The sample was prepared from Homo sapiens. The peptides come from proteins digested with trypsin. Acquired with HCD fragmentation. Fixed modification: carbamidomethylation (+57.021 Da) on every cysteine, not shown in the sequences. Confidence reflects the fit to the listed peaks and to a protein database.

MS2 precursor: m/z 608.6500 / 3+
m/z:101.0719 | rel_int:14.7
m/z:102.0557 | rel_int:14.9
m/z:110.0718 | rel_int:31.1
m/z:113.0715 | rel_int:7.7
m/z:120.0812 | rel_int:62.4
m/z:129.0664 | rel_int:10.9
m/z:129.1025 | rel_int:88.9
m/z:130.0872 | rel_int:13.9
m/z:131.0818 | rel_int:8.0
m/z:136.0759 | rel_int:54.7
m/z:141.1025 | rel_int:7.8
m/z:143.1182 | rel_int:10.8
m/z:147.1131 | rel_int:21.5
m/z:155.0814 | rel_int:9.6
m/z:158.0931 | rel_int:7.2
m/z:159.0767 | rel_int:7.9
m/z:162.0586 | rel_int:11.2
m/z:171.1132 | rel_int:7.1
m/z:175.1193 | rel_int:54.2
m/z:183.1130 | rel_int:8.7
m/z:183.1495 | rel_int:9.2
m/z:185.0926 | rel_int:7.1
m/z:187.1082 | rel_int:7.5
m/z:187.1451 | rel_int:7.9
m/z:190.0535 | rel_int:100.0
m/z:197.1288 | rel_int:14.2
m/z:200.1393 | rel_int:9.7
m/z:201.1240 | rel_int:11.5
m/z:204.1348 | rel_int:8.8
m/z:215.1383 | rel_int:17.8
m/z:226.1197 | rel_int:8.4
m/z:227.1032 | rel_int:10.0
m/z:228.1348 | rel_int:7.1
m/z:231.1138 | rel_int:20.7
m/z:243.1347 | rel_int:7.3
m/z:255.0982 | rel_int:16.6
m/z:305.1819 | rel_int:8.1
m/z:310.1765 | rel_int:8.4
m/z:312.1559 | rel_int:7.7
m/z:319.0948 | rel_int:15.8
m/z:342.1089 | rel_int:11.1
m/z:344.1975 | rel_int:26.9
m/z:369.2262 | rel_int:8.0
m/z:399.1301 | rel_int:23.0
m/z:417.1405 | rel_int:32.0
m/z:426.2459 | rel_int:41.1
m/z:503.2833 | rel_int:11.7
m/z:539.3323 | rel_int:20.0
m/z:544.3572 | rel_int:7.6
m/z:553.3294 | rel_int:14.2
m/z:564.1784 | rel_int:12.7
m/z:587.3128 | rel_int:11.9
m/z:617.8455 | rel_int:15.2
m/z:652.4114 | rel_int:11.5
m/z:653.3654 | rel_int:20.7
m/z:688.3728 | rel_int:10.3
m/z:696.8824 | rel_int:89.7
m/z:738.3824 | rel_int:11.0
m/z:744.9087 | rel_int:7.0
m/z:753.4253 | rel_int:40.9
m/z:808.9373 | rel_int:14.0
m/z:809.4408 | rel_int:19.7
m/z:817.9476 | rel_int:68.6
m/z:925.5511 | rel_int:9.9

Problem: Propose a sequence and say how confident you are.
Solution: (+42.01)-M(+15.99)ELSAEYLREKLQR
P(correct): 99%
Other candidates: n/a

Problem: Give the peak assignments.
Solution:
101.0719  Imm-Q
102.0557  Imm-E
131.0818  int(SA-CO)
136.0759  Imm-Y
158.0931  y_1-NH3
159.0767  int(SA)
162.0586  a_1
175.1193  y_1
183.1130  int(LS-H2O)
190.0535  b_1
201.1240  int(LS)
215.1383  int(EL-CO)
243.1347  int(EL)
255.0982  b_2-CH4SO
319.0948  b_2
544.3572  y_4
553.3294  y_8++
587.3128  precursor-CH4SO+++
617.8455  y_9++
653.3654  y_10++
688.3728  y_11-NH3++
696.8824  y_11++
744.9087  y_12-NH3++
753.4253  y_12++
808.9373  y_13-H2O++
809.4408  y_13-NH3++
817.9476  y_13++
925.5511  y_7-NH3